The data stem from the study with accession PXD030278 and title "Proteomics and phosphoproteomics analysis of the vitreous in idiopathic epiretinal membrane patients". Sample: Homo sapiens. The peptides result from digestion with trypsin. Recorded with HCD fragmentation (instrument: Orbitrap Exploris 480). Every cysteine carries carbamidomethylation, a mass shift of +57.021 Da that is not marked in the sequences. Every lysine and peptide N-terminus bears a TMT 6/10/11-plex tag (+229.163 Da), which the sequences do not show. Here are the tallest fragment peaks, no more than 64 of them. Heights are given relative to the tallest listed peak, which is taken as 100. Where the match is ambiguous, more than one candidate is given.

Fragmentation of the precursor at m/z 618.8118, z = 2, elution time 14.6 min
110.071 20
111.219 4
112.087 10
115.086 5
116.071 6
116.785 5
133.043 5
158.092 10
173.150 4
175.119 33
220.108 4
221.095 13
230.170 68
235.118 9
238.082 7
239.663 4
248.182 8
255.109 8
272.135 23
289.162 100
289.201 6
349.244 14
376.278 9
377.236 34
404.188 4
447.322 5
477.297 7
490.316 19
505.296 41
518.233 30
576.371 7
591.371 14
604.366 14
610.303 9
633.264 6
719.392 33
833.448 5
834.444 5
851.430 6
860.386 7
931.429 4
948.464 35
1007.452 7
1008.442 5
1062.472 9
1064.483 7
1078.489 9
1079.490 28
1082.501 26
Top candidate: FQVDNN[Deamidated]NR
How sure: very strong, 99%
Modifications: deamidation on N6
Molecular formula: C49[13C]4H82N15[15N]O18
Monoisotopic mass: 1235.6098 Da
Intensity explained: 65%
From protein: Alpha-2-macroglobulin (A2M, P01023)
Precursor neutral mass: 1235.609 Da
Residues the ladder does not order: none
Annotation: Imm-R-NH3 (112.087) | y1-NH3 (158.092) | y1 (175.119) | intact tag (230.170) | y2-NH3 (272.135) | y2 (289.162) | a1 (349.244) | b1 (377.236) | y3 (404.188) | a2 (477.297) | b2 (505.296) | y4 (518.233) | a3 (576.371) | b3 (604.366) | p-NH3 2+ (610.303) | y5 (633.264) | b4 (719.392) | y7 (860.386) | b6-NH3 (931.429) | b6 (948.464)